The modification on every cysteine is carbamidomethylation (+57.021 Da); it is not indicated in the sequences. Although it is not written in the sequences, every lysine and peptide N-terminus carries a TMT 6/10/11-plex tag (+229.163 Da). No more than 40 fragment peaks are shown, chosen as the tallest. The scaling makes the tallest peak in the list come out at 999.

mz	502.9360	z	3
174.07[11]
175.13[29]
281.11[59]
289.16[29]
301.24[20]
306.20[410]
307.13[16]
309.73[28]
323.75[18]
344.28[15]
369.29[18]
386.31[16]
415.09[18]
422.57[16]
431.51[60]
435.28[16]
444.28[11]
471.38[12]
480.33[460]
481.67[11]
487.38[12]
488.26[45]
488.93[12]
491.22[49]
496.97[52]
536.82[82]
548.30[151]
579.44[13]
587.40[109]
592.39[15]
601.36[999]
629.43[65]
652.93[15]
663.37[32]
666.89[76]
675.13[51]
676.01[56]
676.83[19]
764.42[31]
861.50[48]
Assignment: RPYPTDLEMR (99%)
Mass error: -0.1 ppm; Intensity explained: 79%; Backbone bonds with an ion: 7 of 9; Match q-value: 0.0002; Source protein: Mediator of RNA polymerase II transcription subunit 4 (MED4, Q9NPJ6); Residues: 174-183
Identified fragments: 175.13 is y1 | 289.16 is y2-NH3 | 306.20 is y2 | 431.51 is y7 2+ | 480.33 is b6 2+ | 496.97 is parent-H2O 3+ | 536.82 is b7 2+ | 548.30 is y4 | 601.36 is b8 2+ | 629.43 is b3-NH3 | 663.37 is y5 | 666.89 is b9 2+ | 764.42 is y6 | 861.50 is y7

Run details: The sample was prepared from Homo sapiens. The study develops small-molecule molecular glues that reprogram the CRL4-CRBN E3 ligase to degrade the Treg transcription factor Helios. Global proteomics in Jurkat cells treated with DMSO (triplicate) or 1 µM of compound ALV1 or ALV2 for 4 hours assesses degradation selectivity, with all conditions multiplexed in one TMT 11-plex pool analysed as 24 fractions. Experimental condition: run type: fraction series; strain: Jurkat; material: cells; health: T-cell acute lymphoblastic leukemia cell line; time: 4 hours; tmt channels: vehicle (DMSO) x3, ALV1 1 µM, ALV2 1 µM; fraction: 16. The digestion used trypsin. Spectra were recorded on Orbitrap Fusion Lumos using CID fragmentation. Fragment m/z values are accurate only to about 0.5.